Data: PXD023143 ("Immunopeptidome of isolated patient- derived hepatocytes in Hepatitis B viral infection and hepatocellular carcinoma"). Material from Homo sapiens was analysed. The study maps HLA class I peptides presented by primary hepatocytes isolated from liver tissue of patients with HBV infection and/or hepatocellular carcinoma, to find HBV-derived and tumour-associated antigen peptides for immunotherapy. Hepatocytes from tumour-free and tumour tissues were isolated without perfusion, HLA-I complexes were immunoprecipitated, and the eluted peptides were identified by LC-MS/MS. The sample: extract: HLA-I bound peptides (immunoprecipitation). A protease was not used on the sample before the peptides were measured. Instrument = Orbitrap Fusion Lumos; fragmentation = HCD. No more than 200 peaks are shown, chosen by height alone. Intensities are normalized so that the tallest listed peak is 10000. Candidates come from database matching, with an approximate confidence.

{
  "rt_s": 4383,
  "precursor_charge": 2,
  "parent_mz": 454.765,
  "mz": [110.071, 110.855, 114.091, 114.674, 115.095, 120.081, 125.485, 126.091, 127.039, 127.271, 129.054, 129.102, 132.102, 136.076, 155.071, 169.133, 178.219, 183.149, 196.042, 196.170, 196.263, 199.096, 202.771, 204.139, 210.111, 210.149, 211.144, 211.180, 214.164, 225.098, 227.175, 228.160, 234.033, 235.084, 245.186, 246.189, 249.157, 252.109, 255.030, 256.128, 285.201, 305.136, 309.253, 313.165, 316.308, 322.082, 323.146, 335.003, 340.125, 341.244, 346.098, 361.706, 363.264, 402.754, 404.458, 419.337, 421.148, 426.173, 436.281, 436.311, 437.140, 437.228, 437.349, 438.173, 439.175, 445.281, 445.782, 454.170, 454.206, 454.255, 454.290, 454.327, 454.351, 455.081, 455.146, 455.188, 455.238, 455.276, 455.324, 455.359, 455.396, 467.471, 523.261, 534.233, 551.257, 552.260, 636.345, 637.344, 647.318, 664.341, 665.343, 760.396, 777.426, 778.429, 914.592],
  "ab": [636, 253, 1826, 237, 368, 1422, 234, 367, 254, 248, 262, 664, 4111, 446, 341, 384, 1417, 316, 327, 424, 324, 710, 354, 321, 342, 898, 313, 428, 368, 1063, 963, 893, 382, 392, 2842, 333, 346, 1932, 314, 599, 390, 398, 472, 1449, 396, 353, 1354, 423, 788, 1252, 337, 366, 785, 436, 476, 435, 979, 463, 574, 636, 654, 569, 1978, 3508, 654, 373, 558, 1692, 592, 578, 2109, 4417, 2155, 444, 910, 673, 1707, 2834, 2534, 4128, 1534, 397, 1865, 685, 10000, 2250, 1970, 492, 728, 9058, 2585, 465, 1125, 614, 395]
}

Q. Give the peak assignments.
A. [(132.102, "y1"), (245.186, "y2"), (252.109, "b2"), (323.146, "b3"), (438.173, "b4"), (551.257, "b5"), (664.341, "b6"), (777.426, "b7"), (114.091, "y1-H2O"), (227.175, "y2-H2O"), (235.084, "b2-NH3"), (305.136, "b3-H2O"), (421.148, "b4-NH3"), (534.233, "b5-NH3"), (647.318, "b6-NH3"), (760.396, "b7-NH3"), (523.261, "a5"), (636.345, "a6"), (110.071, "Imm-H"), (115.095, "y1-H2O isotope"), (246.189, "y2 isotope"), (439.175, "b4 isotope"), (552.260, "b5 isotope"), (637.344, "a6 isotope"), (665.343, "b6 isotope"), (778.429, "b7 isotope")]

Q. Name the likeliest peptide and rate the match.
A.
- NHADILLI [confident]

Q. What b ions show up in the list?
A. b2, b3, b4, b5, b6 and b7.

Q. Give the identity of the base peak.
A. Peak m/z 551.257 -> b5: the first 5 residues (NHADI), charge 1+.